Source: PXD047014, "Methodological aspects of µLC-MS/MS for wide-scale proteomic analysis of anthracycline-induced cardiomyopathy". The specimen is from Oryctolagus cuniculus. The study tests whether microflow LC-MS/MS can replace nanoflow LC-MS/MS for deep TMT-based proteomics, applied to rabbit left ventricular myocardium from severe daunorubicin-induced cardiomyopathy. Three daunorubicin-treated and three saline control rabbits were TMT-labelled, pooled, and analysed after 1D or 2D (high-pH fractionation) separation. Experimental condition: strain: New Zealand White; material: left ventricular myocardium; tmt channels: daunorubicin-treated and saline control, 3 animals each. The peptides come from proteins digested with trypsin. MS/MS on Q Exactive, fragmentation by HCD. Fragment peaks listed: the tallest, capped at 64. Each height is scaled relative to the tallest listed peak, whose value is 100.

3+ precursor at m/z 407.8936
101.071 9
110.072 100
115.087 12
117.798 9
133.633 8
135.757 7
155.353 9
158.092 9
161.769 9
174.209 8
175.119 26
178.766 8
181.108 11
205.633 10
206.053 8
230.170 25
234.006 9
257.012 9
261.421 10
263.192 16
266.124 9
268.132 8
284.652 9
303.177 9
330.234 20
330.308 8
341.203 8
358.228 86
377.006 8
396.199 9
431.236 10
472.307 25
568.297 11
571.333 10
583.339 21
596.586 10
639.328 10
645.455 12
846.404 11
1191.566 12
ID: (+229.16)-QPQAHQQR - almost certain, 99%
Modifications: a TMT 6/10/11-plex tag on the N-terminus | Chemical formula: C48[13C]4H85N18[15N]O15 | Calculated mass: 1220.6577 Da | Precursor error: +1.0 ppm | Bond coverage: 6 of 7 | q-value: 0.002
Matched peaks: y1 = 175.119, y2 = 303.177, y3 = 431.236, y4 = 568.297, y4²⁺ = 284.652, y5 = 639.328, b1 = 358.228, b3 = 583.339, y1-NH3 = 158.092, a1 = 330.234, int. HQ = 266.124, immonium Q = 101.071, immonium H = 110.072, whole tag = 230.170